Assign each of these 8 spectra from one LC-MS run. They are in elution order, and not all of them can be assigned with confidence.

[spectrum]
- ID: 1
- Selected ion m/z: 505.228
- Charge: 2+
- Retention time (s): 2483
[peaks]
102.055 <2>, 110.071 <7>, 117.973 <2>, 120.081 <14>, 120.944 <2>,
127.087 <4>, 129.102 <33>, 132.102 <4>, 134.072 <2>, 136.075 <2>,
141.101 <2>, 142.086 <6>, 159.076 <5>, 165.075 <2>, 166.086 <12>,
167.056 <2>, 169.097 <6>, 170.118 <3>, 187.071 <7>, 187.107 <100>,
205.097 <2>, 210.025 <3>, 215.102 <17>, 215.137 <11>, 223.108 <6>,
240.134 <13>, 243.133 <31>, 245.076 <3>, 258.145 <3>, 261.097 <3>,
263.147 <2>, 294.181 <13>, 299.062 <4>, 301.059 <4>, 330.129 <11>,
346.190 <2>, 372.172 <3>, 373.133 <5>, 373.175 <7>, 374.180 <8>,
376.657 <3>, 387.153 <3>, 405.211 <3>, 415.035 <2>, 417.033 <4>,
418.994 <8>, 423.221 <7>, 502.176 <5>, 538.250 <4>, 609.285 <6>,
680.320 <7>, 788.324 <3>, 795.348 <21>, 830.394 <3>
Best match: DVDAADEKF
Chance of being right: 0.99
Modifications: none
Calculated monoisotopic mass: 1008.4400 Da
Bonds covered: 7 of 8
Protein: 5'-3' exoribonuclease 2 (XRN2, Q9H0D6)
Organism: Homo sapiens
Peak identities:
102.055,imm E
120.081,imm F
159.076,int. DA-CO
166.086,y1
187.071,int. DA
187.107,a2
215.102,b2
240.134,int. EK-H2O
245.076,int. DE
258.145,int. EK
294.181,y2
330.129,b3
373.133,int. DAAD
387.153,int. AADE
405.211,y3-H2O
423.221,y3
538.250,y4
609.285,y5
680.320,y6
795.348,y7

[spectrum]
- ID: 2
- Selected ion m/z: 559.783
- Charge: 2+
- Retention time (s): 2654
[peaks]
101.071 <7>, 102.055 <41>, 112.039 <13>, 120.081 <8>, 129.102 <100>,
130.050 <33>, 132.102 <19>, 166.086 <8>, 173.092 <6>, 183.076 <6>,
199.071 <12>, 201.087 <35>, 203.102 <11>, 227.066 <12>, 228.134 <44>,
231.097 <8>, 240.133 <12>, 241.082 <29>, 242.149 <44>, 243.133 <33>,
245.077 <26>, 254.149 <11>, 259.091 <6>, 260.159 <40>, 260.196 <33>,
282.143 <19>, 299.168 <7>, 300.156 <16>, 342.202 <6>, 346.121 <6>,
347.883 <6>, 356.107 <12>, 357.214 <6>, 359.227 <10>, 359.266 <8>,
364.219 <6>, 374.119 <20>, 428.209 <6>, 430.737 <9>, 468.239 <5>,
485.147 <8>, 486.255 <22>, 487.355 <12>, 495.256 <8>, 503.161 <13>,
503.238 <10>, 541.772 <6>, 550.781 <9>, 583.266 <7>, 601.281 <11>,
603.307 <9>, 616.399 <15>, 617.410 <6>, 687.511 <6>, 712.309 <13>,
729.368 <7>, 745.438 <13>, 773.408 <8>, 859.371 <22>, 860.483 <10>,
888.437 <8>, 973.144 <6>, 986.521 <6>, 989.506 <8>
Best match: (+42.01)-SEDEEKVKL
Chance of being right: 0.99
Modifications: acetylation on the N-terminus
Calculated monoisotopic mass: 1117.5503 Da
Bonds covered: 8 of 8
Protein: Syntaxin-17 (STX17, P56962)
Organism: Homo sapiens
Peak identities:
102.055,a1
130.050,b1
132.102,y1
231.097,a2
241.082,b2-H2O
259.091,b2
260.196,y2
346.121,a3
356.107,b3-H2O
357.214,int. EKV
359.266,y3
364.219,y6-H2O^2+
374.119,b3
430.737,y7^2+
485.147,b4-H2O
486.255,y8-H2O^2+
487.355,y4
495.256,y8^2+
503.161,b4
550.781,precursor-H2O^2+
616.399,y5
745.438,y6
859.371,b7
860.483,y7
989.506,y8

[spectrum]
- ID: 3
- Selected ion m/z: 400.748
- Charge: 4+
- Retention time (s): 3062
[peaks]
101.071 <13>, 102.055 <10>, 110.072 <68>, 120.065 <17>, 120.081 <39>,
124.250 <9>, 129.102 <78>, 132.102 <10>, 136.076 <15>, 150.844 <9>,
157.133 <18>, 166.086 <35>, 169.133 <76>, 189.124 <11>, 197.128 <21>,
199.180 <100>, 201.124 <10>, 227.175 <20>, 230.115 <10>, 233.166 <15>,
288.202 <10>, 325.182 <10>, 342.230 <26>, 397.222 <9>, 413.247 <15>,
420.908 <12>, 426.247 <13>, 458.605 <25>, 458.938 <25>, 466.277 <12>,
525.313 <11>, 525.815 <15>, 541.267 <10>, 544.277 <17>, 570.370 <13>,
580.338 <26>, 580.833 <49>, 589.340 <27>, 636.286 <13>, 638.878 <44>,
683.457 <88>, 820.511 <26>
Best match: LIPVQTQHPIRKGL
Chance of being right: 0.99
Modifications: none
Calculated monoisotopic mass: 1598.9620 Da
Bonds covered: 8 of 13
Protein: Glucose-6-phosphate isomerase (GPI, P06744)
Organism: Homo sapiens
Peak identities:
101.071,imm Q
110.072,imm H
132.102,y1
169.133,int. PV-CO
189.124,y2
197.128,int. PV
199.180,a2
227.175,b2
230.115,int. QT
342.230,y6^2+
426.247,y11^3+
458.605,y12^3+
458.938,y12^3+ isotope
466.277,y8-NH3^2+
525.313,y9^2+
580.338,y10-H2O^2+
580.833,y10-NH3^2+
589.340,y10^2+
638.878,y11^2+
683.457,y6
820.511,y7

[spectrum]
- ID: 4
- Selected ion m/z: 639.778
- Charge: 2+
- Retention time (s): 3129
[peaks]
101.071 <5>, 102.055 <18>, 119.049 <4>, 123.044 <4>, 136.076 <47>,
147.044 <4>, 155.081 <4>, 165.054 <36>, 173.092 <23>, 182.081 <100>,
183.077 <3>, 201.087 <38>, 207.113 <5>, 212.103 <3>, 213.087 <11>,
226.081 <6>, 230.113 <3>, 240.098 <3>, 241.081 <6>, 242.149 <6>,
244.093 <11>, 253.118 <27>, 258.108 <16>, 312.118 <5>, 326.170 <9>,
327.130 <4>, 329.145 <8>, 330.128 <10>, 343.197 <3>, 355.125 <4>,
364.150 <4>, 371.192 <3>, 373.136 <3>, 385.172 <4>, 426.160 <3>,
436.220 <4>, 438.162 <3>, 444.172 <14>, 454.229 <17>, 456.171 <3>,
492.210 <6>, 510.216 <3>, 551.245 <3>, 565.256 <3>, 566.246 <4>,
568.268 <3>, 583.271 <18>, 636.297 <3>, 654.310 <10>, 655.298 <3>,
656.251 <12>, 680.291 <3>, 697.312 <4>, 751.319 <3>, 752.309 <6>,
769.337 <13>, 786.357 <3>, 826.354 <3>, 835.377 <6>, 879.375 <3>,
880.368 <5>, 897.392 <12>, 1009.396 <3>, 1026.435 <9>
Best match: AEENPDLQEAY
Chance of being right: 0.99
Modifications: none
Calculated monoisotopic mass: 1277.5412 Da
Bonds covered: 8 of 10
Protein: Ganglioside-induced differentiation-associated protein 1 (GDAP1, Q8TB36)
Organism: Homo sapiens
Peak identities:
101.071,imm Q
102.055,imm E
136.076,imm Y
173.092,a2
182.081,y1
183.077,b2-H2O
201.087,b2
212.103,int. NP
213.087,int. PD
226.081,int. EN-H2O
230.113,int. QE-CO
240.098,int. QE-H2O
242.149,int. LQ
244.093,int. EN
253.118,y2
258.108,int. QE
312.118,b3-H2O
326.170,int. PDL
327.130,int. NPD
329.145,int. QEA
330.128,b3
355.125,int. EEN-H2O
364.150,y3-H2O
371.192,int. LQE
373.136,int. EEN
426.160,b4-H2O
444.172,b4
454.229,int. PDLQ
456.171,int. ENPD
492.210,y4-H2O
510.216,y4
583.271,int. PDLQE
654.310,int. PDLQEA
656.251,b6
751.319,b7-H2O
752.309,b7-NH3
769.337,b7
835.377,y7
879.375,b8-H2O
880.368,b8-NH3
897.392,b8
1026.435,b9

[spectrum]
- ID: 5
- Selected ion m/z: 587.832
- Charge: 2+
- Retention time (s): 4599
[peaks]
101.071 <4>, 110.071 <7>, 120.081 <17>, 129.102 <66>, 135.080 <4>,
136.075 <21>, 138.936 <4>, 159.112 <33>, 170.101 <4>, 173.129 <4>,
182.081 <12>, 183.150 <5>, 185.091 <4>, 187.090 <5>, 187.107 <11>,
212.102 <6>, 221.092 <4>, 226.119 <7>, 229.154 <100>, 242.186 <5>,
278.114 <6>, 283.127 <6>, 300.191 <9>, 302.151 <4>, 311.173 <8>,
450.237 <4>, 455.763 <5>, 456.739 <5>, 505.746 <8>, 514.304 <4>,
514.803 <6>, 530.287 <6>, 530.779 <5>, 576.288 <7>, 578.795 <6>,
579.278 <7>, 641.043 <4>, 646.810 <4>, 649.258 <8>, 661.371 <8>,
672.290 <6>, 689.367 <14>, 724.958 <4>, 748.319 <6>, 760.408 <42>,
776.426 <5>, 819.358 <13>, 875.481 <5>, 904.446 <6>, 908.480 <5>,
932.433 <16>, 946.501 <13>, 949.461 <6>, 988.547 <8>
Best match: SVPNVHGALAPL
Chance of being right: 0.80
Peak identities:
110.071,imm H
159.112,a2
187.107,b2
229.154,y2
300.191,y3
311.173,int. VPN
576.288,int. PNVHGA
875.481,b9
946.501,b10
988.547,y10

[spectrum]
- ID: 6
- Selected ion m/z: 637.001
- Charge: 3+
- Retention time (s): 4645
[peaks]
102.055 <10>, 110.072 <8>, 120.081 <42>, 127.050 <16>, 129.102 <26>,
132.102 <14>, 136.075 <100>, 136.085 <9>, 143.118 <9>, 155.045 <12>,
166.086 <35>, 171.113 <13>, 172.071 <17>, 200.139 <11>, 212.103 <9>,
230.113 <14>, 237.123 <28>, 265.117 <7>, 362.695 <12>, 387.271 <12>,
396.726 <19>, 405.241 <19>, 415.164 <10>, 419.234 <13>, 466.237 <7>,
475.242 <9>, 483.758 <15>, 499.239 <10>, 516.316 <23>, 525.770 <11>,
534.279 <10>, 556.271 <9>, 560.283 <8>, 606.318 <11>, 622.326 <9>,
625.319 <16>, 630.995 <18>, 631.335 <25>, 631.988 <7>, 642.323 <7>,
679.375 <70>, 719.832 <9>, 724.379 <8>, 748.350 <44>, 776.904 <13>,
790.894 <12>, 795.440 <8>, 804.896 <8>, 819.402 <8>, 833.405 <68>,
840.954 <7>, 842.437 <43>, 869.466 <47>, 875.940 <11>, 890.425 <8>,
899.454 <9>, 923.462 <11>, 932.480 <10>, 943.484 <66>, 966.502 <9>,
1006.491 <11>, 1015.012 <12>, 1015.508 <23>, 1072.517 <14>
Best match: GNGKRPNLETYYERVL
Chance of being right: 0.99
Modifications: none
Calculated monoisotopic mass: 1907.9854 Da
Bonds covered: 11 of 15
Protein: Ganglioside-induced differentiation-associated protein 1 (GDAP1, Q8TB36)
Organism: Homo sapiens
Peak identities:
102.055,imm E
132.102,y1
136.075,imm Y
155.045,b2-NH3
172.071,b2
212.103,int. PN
237.123,int. TY-CO
265.117,int. TY
362.695,b7^2+
387.271,y3
419.234,b8^2+
475.242,b9-NH3^2+
483.758,b9^2+
516.316,y4
525.770,b10-NH3^2+
534.279,b10^2+
630.995,precursor-H2O^3+
631.335,precursor-H2O^3+ isotope
679.375,y5
724.379,b7
776.904,y12^2+
840.954,y13^2+
842.437,y6
869.466,y14^2+
943.484,y7
966.502,b9
1072.517,y8

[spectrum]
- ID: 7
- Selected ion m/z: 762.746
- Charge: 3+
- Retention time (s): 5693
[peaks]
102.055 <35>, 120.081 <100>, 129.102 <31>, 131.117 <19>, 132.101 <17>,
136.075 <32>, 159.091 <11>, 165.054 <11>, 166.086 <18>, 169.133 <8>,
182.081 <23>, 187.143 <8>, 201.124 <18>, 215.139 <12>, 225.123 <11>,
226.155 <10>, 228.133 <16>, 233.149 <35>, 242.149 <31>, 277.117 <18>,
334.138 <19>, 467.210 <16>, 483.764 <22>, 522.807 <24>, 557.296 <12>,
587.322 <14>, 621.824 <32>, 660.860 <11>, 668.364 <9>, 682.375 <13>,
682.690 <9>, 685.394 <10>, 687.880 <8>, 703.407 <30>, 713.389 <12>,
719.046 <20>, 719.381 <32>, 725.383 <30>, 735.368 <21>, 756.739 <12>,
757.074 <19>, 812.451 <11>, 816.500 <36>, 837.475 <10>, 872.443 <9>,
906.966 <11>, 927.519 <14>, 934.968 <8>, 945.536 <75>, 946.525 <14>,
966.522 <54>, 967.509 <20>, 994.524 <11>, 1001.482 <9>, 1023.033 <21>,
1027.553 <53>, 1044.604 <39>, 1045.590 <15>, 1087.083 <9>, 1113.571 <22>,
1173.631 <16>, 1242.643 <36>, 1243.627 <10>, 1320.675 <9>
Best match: LQGPKIAEEFEVELERGKTL
Chance of being right: 0.99
Modifications: none
Calculated monoisotopic mass: 2285.2267 Da
Bonds covered: 12 of 19
Protein: Pyruvate carboxylase, mitochondrial (PC, P11498)
Organism: Homo sapiens
Peak identities:
102.055,imm E
120.081,imm F
132.101,y1
201.124,y4-NH3^2+
215.139,y2-H2O
225.123,b2-NH3
226.155,int. PK
233.149,y2
242.149,b2
277.117,int. EF
483.764,b9^2+
522.807,y9^2+
557.296,b10^2+
587.322,y10^2+
621.824,b11^2+
660.860,y11^2+
668.364,int. PKIAEE
685.394,y6-H2O
703.407,y6
725.383,y12^2+
756.739,precursor-H2O^3+
757.074,precursor-NH3^3+
816.500,y7
837.475,b8
927.519,y8-H2O
945.536,y8
966.522,b9
994.524,y17^2+
1023.033,y18^2+
1027.553,b18^2+
1044.604,y9
1087.083,y19^2+
1173.631,y10
1242.643,b11

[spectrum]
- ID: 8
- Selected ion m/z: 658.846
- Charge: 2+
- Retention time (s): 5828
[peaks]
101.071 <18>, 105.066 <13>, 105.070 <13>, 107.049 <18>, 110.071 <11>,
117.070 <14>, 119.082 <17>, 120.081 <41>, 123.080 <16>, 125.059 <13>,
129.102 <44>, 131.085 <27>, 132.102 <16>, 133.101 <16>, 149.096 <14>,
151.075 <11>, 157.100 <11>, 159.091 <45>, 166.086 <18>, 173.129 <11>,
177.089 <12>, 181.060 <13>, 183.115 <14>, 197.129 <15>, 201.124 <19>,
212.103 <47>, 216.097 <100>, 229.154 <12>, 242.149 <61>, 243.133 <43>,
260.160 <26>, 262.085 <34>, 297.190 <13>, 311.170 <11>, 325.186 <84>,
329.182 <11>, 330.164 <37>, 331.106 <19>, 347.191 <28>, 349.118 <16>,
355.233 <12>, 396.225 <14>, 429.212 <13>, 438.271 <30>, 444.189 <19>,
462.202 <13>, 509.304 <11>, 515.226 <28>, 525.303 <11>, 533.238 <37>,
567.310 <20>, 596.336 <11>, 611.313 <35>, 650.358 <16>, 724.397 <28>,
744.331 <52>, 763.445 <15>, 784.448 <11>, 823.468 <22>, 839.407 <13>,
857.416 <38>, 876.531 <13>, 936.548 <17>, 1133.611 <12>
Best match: TC(+57.02)SLAPNIISQL
Chance of being right: 0.99
Modifications: carbamidomethylation on C2
Calculated monoisotopic mass: 1315.6806 Da
Bonds covered: 9 of 11
Protein: Peroxiredoxin-5, mitochondrial (PRDX5, P30044)
Organism: Homo sapiens
Peak identities:
101.071,imm Q
132.102,y1
242.149,y2-H2O
243.133,y2-NH3
260.160,y2
262.085,b2
325.186,int. PNI
329.182,y3-H2O
330.164,y3-NH3
331.106,b3-H2O
347.191,y3
349.118,b3
396.225,int. LAPN
438.271,int. PNII
444.189,b4-H2O
462.202,b4
515.226,b5-H2O
525.303,int. PNIIS
533.238,b5
744.331,b7
784.448,y7
839.407,b8-H2O
857.416,b8

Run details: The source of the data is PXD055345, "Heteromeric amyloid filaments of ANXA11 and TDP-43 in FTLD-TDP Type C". This one is from Homo sapiens. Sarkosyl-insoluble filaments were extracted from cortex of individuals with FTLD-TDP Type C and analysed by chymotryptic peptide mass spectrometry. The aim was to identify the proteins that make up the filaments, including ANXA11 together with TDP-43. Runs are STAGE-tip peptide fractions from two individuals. Protease used: chymotrypsin. Instrument: Q Exactive Plus, HCD.